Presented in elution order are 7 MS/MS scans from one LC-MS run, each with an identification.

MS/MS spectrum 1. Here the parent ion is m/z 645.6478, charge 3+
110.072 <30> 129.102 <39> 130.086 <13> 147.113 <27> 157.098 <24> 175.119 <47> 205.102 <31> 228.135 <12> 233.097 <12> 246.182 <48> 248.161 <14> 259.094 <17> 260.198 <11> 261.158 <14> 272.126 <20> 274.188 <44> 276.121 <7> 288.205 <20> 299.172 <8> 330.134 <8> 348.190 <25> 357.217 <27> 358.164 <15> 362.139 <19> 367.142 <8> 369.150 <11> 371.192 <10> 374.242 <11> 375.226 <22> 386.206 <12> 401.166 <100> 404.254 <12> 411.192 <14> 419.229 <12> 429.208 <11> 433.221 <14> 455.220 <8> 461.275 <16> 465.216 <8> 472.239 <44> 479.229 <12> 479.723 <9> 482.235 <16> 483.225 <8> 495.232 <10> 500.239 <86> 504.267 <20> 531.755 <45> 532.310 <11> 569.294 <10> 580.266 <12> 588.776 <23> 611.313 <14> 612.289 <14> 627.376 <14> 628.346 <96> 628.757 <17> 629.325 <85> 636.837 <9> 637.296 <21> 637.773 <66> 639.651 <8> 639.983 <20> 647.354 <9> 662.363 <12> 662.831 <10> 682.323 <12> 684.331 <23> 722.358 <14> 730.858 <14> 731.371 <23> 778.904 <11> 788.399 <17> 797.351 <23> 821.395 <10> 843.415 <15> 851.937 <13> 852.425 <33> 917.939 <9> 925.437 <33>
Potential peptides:
1) TMEIHHTKHHNGYTTK (99%)
Elemental formula: C83H127N27O25S | Monoisotopic mass: 1933.9217 Da | Intensity explained: 16% | Residues the ladder does not order: T1-M2, H6-K8, H9-N11, G12-T14
Assigned peaks: {"110.072": "immonium H", "129.102": "y1-H2O+", "130.086": "y1-NH3+", "147.113": "y1+", "205.102": "a2+", "233.097": "b2+", "248.161": "y2+", "362.139": "b3+", "479.229": "y8++", "569.294": "y5+", "612.289": "b5+", "639.651": "p-H2O+++", "722.358": "y12-NH3++", "730.858": "y12++", "843.415": "y14-NH3++"}

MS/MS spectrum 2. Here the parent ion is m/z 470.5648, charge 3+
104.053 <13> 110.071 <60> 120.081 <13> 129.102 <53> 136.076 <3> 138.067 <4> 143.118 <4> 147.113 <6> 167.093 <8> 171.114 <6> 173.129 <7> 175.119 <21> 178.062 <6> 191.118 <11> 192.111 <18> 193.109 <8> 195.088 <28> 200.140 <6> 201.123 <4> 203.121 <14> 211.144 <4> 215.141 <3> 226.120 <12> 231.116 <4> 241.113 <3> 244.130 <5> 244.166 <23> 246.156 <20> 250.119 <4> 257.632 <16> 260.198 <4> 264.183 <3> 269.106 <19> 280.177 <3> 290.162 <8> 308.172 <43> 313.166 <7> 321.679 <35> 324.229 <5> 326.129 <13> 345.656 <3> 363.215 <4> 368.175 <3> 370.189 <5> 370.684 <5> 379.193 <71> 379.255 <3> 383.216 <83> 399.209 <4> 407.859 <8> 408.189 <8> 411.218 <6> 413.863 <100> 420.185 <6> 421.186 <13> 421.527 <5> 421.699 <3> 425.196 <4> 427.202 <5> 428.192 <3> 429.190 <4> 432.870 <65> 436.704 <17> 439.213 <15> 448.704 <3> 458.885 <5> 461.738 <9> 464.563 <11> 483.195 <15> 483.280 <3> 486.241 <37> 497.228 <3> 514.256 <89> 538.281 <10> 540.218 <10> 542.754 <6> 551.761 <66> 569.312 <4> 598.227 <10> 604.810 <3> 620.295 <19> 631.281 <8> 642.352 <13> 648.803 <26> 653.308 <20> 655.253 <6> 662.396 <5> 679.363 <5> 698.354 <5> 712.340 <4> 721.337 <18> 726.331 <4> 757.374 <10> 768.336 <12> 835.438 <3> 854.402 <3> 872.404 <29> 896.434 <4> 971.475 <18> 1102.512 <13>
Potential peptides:
1) LGHMVDDKMHAR (99%)
Elemental formula: C58H96N20O17S2 | Monoisotopic mass: 1408.6704 Da | Intensity explained: 75% | Residues the ladder does not order: none
Assigned peaks: {"104.053": "immonium M", "110.071": "immonium H", "143.118": "a2+", "167.093": "int(GH-CO)", "171.114": "b2+", "175.119": "y1+", "192.111": "y3++", "195.088": "int(GH)", "203.121": "int(MV-CO)", "231.116": "int(MV)", "241.113": "int(HM-CO)", "244.130": "int(DK)", "246.156": "y2+", "257.632": "y4++", "269.106": "int(HM)", "280.177": "a3+", "290.162": "b3-H2O+", "308.172": "b3+", "313.166": "y5-NH3++", "321.679": "y5++", "326.129": "int(GHM)", "368.175": "y9+++", "370.189": "y6-H2O++", "370.684": "y6-NH3++", "379.193": "y6++", "383.216": "y3+", "411.218": "a4+", "413.863": "y10+++", "425.196": "int(GHMV)", "428.192": "y7-NH3++", "432.870": "y11+++", "436.704": "y7++", "439.213": "b4+", "464.563": "p-H2O+++", "486.241": "y8++", "497.228": "y4-NH3+", "514.256": "y4+", "538.281": "b5+", "542.754": "y9-H2O++", "551.761": "y9++", "620.295": "y10++", "642.352": "y5+", "648.803": "y11++", "653.308": "b6+", "757.374": "y6+", "768.336": "b7+", "854.402": "y7-H2O+", "872.404": "y7+", "896.434": "b8+", "971.475": "y8+", "1102.512": "y9+"}

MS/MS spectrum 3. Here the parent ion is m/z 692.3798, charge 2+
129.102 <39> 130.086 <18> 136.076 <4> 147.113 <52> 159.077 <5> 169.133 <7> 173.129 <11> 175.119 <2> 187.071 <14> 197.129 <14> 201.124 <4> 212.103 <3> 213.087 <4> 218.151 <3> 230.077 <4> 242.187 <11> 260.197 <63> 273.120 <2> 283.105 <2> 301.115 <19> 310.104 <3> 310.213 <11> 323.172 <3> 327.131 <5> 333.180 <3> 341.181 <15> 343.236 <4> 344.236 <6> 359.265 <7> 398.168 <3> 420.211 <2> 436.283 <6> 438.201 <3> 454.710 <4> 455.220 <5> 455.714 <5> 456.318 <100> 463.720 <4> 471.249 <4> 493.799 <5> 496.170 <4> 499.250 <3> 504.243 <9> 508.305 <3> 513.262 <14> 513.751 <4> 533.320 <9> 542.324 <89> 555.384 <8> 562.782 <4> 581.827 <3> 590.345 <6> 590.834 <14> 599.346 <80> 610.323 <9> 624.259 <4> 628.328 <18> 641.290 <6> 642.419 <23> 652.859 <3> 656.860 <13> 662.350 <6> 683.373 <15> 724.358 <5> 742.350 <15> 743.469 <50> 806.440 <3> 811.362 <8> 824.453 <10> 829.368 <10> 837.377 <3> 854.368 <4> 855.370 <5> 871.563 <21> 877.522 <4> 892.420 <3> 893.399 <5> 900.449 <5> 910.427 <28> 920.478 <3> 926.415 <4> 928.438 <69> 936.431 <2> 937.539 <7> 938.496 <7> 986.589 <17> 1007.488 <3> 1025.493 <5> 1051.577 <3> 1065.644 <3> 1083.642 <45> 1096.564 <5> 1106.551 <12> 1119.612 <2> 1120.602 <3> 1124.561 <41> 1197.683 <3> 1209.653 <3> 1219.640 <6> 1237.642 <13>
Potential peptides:
1) ADNPDKTSVPVLK (99%)
Elemental formula: C60H102N16O21 | Monoisotopic mass: 1382.7405 Da | Intensity explained: 85% | Residues the ladder does not order: none
Assigned peaks: {"129.102": "y1-H2O+", "130.086": "y1-NH3+", "147.113": "y1+", "159.077": "a2+", "169.133": "int(VP-CO)", "187.071": "b2+", "197.129": "int(VP)", "212.103": "int(NP)", "213.087": "int(PD)", "230.077": "int(DN)", "242.187": "y2-H2O+", "260.197": "y2+", "273.120": "a3+", "283.105": "b3-H2O+", "301.115": "b3+", "310.213": "int(PVL)", "327.131": "int(DNP)", "341.181": "int(PDK)", "359.265": "y3+", "398.168": "b4+", "436.283": "y8++", "455.714": "b9-H2O++", "456.318": "y4+", "493.799": "y9++", "496.170": "b5-NH3+", "504.243": "b10-H2O++", "533.320": "y10-H2O++", "542.324": "y10++", "555.384": "y5+", "562.782": "b11++", "590.345": "y11-H2O++", "590.834": "y11-NH3++", "599.346": "y11++", "610.323": "b12-H2O++", "624.259": "b6-NH3+", "628.328": "int(PDKTSV)", "641.290": "b6+", "642.419": "y6+", "656.860": "y12++", "683.373": "p-H2O++", "743.469": "y7+", "811.362": "b8-H2O+", "829.368": "b8+", "871.563": "y8+", "900.449": "a9+", "910.427": "b9-H2O+", "928.438": "b9+", "986.589": "y9+", "1007.488": "b10-H2O+", "1025.493": "b10+", "1083.642": "y10+", "1096.564": "a11+", "1106.551": "b11-H2O+", "1124.561": "b11+", "1197.683": "y11+", "1209.653": "a12+", "1219.640": "b12-H2O+", "1237.642": "b12+"}

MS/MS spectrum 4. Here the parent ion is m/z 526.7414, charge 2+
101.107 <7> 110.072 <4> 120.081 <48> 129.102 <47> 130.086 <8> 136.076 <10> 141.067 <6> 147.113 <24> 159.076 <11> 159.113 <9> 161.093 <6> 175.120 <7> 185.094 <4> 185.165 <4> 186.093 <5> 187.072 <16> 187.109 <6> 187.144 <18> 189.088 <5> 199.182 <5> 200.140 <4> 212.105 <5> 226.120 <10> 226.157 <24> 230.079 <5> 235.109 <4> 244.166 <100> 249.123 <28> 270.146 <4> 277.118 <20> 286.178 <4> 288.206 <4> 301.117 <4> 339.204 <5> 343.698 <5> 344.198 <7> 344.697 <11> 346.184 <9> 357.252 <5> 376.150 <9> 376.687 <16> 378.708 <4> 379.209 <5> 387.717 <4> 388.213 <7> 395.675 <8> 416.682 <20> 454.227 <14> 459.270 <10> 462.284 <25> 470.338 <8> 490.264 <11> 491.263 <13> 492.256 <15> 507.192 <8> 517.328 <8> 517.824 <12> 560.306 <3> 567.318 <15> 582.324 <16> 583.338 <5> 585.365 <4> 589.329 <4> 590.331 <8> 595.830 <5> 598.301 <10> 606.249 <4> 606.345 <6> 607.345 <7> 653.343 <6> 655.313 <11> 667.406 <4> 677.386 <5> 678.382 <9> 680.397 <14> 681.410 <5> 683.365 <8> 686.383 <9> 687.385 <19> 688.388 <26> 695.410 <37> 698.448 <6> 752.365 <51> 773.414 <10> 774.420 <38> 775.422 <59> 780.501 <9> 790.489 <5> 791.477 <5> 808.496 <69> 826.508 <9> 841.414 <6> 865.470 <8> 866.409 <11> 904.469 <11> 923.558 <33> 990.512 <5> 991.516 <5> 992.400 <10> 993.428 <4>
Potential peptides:
1) ADNPYDMVK (90%)
Elemental formula: C45H69N11O16S | Monoisotopic mass: 1051.4644 Da | Intensity explained: 17% | Residues the ladder does not order: A1-D2, Y5-V8
Assigned peaks: {"101.107": "immonium K", "129.102": "y1-H2O+", "130.086": "y1-NH3+", "136.076": "immonium Y", "147.113": "y1+", "159.076": "a2+", "187.072": "b2+", "301.117": "b3+", "376.687": "y6++", "655.313": "y5+", "752.365": "y6+", "866.409": "y7+"}
Likely also present: KPQIDILPK, 2+, precursor 526.33. Ions: b2+ 226.157, y2+ 244.166, y3+ 357.252, y4+ 470.338, b5+ 582.324, y5+ 585.365, b6+ 695.410, y6+ 698.448, b7+ 808.496, y7+ 826.508, y8+ 923.558

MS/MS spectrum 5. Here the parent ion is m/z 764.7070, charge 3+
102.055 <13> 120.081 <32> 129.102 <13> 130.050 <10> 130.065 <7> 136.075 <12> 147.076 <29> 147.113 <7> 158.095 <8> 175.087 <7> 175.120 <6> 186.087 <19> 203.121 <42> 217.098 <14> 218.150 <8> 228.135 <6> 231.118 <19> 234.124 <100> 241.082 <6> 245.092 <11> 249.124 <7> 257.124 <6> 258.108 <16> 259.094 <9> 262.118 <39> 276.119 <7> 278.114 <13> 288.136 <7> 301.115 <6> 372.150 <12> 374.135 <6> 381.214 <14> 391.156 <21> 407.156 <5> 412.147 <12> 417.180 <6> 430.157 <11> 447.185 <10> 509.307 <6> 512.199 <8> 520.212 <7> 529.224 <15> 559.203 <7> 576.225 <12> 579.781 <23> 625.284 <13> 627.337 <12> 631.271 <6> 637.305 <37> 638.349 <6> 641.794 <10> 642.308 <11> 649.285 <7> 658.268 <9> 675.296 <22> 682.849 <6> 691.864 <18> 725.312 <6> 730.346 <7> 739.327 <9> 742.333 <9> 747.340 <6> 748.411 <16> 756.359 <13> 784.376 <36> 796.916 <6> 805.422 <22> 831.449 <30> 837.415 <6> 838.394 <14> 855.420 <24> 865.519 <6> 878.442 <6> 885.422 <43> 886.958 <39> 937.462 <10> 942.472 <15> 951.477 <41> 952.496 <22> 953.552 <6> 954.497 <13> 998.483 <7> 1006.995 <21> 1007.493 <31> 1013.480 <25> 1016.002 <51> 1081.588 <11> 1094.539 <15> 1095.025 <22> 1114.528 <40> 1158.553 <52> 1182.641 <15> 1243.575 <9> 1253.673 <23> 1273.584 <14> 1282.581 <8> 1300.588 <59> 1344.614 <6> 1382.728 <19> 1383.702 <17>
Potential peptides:
1) NFEEYNLEATESVKEKYAK (99%)
Elemental formula: C102H154N24O36 | Monoisotopic mass: 2291.0958 Da | Intensity explained: 40% | Residues the ladder does not order: N1-F2, E11-S12, V13-K14
Assigned peaks: {"102.055": "immonium E", "120.081": "immonium F", "129.102": "y1-H2O+", "136.075": "immonium Y", "147.113": "y1+", "218.150": "y2+", "234.124": "a2+", "245.092": "b2-NH3+", "262.118": "b2+", "374.135": "b3-NH3+", "381.214": "y3+", "391.156": "b3+", "407.156": "int(EYN)", "509.307": "y4+", "520.212": "b4+", "627.337": "y11++", "638.349": "y5+", "682.849": "y12-H2O++", "691.864": "y12++", "748.411": "y13++", "796.916": "y14-NH3++", "805.422": "y14++", "865.519": "y7+", "878.442": "y15-NH3++", "886.958": "y15++", "942.472": "y16-H2O++", "951.477": "y16++", "1006.995": "y17-H2O++", "1007.493": "y17-NH3++", "1016.002": "y17++", "1081.588": "y9+", "1182.641": "y10+", "1253.673": "y11+", "1382.728": "y12+"}

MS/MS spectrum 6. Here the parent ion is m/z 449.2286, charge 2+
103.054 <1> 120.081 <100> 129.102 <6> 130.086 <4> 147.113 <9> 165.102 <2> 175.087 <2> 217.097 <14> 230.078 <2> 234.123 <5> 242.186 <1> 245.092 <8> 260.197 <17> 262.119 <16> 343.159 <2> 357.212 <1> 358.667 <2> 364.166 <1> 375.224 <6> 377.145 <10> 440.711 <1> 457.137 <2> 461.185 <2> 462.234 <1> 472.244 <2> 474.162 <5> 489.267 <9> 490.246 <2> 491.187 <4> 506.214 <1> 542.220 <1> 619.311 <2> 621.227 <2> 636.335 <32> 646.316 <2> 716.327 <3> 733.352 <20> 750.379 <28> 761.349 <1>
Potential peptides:
1) NFGTAM[+15.9949]LK (90%)
Elemental formula: C39H64N10O12S | Monoisotopic mass: 896.4426 Da | Intensity explained: 62% | Residues the ladder does not order: N1-F2, G3-M6
Assigned peaks: {"120.081": "immonium F", "129.102": "y1-H2O+", "130.086": "y1-NH3+", "147.113": "y1+", "234.123": "a2+", "242.186": "y2-H2O+", "245.092": "b2-NH3+", "260.197": "y2+", "262.119": "b2+", "440.711": "p-NH3++", "619.311": "y6-NH3+", "621.227": "b6-NH3+", "636.335": "y6+"}

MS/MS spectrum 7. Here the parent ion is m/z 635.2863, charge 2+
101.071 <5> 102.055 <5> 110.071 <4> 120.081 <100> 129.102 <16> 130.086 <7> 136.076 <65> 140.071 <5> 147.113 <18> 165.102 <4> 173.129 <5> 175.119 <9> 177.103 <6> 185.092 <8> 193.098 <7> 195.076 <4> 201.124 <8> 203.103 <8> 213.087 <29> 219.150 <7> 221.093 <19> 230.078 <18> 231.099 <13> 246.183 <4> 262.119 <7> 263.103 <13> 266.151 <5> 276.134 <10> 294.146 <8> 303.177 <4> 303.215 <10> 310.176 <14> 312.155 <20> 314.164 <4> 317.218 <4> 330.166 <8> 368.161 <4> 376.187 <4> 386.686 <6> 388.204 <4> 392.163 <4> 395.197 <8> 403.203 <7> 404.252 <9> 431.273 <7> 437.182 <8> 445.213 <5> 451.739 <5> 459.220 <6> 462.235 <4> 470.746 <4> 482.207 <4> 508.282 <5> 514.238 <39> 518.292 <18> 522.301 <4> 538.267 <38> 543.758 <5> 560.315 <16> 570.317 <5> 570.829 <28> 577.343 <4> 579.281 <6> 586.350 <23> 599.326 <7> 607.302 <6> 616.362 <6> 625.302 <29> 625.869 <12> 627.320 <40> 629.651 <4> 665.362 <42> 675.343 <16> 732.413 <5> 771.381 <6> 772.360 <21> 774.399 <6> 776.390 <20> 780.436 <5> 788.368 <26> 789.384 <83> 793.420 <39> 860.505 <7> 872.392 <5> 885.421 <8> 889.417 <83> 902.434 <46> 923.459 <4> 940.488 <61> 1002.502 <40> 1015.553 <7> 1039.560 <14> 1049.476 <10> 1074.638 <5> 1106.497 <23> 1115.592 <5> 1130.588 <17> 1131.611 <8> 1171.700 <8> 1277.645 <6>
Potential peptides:
1) YGFNYSPMYK (99%)
Elemental formula: C61H80N12O16S | Monoisotopic mass: 1268.5536 Da | Intensity explained: 26% | Residues the ladder does not order: P7-M8
Assigned peaks: {"120.081": "immonium F", "129.102": "y1-H2O+", "130.086": "y1-NH3+", "136.076": "immonium Y", "147.113": "y1+", "193.098": "a2+", "221.093": "b2+", "310.176": "y2+", "368.161": "b3+", "392.163": "int(PMY)", "482.207": "b4+", "538.267": "y4+", "625.302": "y5+", "788.368": "y6+", "1049.476": "y8+", "1106.497": "y9+"}

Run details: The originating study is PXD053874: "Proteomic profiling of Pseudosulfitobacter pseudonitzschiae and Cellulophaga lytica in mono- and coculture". Species in the dataset: Cellulophaga lytica and Pseudosulfitobacter pseudonitzschiae. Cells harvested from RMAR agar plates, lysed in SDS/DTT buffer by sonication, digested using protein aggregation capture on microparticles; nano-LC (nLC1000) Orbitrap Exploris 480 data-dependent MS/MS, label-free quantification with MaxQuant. Experimental condition: material: cells from agar colonies; medium: RMAR agar (1.2% agar). Protein cleavage by trypsin. Tandem mass spectra were obtained on Orbitrap Exploris 480 by means of HCD fragmentation.